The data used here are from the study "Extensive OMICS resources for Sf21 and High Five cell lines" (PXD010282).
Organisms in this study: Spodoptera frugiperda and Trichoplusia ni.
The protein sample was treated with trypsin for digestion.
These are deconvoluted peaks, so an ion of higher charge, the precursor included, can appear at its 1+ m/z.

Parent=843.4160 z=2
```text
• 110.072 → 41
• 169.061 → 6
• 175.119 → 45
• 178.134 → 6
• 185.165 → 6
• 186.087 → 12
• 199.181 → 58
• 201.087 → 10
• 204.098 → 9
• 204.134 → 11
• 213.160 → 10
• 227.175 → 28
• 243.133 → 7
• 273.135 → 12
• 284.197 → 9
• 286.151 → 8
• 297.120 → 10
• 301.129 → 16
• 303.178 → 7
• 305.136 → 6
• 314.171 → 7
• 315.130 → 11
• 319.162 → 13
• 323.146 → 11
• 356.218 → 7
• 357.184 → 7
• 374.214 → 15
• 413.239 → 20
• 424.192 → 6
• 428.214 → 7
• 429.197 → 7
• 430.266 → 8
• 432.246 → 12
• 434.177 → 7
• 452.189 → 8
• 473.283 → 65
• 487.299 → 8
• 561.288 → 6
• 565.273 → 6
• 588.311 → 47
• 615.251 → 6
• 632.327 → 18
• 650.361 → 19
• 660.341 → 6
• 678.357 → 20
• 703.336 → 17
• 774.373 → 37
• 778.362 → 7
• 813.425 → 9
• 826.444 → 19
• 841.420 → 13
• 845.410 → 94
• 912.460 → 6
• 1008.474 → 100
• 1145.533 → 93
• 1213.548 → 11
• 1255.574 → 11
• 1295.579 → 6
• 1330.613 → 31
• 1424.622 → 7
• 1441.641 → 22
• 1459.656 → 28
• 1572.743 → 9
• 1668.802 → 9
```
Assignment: LIEGQHYAADDVAQR
Confidence: secure, 99%
Chemical formula: C72H112N22O25 | Monoisotopic mass: 1684.8169 Da | Error: +0.3 ppm | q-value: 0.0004 | Observed mass: 1684.817 Da
Explained peaks: imm H = 110.072; y1 = 175.119; GQ internal = 186.087; a2 = 199.181; b2 = 227.175; IE internal = 243.133; HY-CO internal = 273.135; y2-NH3 = 286.151; EGQ-H2O internal = 297.120; HY internal = 301.129; y2 = 303.178; EGQ internal = 315.130; GQH internal = 323.146; b3 = 356.218; y3-NH3 = 357.184; y3 = 374.214; b4 = 413.239; IEGQ internal = 428.214; EGQH internal = 452.189; y4 = 473.283; y5 = 588.311; a6 = 650.361; b6-H2O = 660.341; b6 = 678.357; y6 = 703.336; y7 = 774.373; y14-NH3^2+ = 778.362; a7 = 813.425; b7 = 841.420; y8 = 845.410; b8 = 912.460; y9 = 1008.474; y10 = 1145.533; b11 = 1213.548; y11-H2O = 1255.574; b12-NH3 = 1295.579; y12 = 1330.613; y13-H2O = 1441.641; y13 = 1459.656; y14 = 1572.743